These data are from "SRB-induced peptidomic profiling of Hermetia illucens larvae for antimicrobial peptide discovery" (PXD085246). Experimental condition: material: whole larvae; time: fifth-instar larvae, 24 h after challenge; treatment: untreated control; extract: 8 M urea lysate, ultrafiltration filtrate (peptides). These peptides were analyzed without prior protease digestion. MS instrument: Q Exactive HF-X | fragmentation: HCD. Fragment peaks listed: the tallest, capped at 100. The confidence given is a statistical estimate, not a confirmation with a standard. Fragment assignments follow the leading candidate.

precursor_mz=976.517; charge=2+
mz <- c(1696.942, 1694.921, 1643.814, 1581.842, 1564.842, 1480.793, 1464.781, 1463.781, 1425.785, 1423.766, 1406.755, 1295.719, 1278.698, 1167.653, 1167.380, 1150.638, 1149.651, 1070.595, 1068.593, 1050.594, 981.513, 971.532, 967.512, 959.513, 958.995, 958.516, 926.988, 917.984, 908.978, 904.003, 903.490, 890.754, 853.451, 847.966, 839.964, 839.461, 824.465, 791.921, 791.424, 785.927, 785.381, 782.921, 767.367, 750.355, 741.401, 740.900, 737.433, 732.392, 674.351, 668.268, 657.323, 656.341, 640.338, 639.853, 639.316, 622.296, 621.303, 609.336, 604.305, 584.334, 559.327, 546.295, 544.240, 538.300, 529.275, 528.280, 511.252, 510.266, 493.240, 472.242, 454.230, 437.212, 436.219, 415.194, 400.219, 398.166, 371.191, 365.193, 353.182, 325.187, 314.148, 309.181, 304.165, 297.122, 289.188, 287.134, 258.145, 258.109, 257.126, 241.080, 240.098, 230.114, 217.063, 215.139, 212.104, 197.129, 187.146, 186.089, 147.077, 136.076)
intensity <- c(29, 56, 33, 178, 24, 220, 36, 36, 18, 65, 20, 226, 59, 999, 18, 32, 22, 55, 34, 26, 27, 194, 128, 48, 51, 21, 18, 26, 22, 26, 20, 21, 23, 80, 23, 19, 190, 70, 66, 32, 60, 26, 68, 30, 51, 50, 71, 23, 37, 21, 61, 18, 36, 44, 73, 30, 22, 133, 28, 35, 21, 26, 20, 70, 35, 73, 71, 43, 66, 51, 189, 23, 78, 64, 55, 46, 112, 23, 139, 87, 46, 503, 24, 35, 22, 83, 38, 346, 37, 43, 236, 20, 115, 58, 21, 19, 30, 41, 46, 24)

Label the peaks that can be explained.
mz,ion
1167.653,y10
258.109,b2
240.098,b2-H2O
1295.719,y11
1480.793,y13
971.532,y8
824.465,y7
454.230,b4-H2O
1581.842,y14
353.182,b3-H2O
609.336,y5
967.512,precursor-H2O++
371.191,b3
325.187,internal QPV
287.134,internal TGQ
847.966,y15++
639.316,b6-H2O
511.252,b5-H2O
737.433,y6
538.300,y4
791.921,y14++ 13C
767.367,b7-H2O
791.424,y14++
1423.766,y12
415.194,internal TGQQ
657.323,b6
785.381,b7
1278.698,y11-NH3
215.139,internal LT
1694.921,y15
400.219,internal QLTG
1070.595,y9
741.401,y13++ 13C
472.242,b4
740.900,y13++
314.148,internal GQQ
639.853,y11-NH3++
241.080,b2-NH3
186.089,internal GQ
257.126,internal QQ
584.334,y10++
1150.638,y10-NH3
785.927,b14++
187.146,internal LT-CO
917.984,b16++
136.076,imm Y
839.964,y15-NH3++ 13C
732.392,y13-NH3++
1149.651,y10-H2O
908.978,b16-H2O++
559.327,internal PVFSK
1406.755,y12-NH3
230.114,a2
903.490,y16-NH3++
839.461,y15-NH3++
197.129,internal PV

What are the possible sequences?
* EQLTGQQPVFSKARYTV - secure, 99%

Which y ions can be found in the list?
y4, y5, y6, y7, y8, y9, y10, y11, y12, y13, y14 and y15.

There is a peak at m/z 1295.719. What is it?
m/z 1295.719 is identified as y11, representing the last 11 residues (QPVFSKARYTV), charge 1+.

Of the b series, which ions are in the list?
b2, b3, b4, b6, b7, b14 and b16.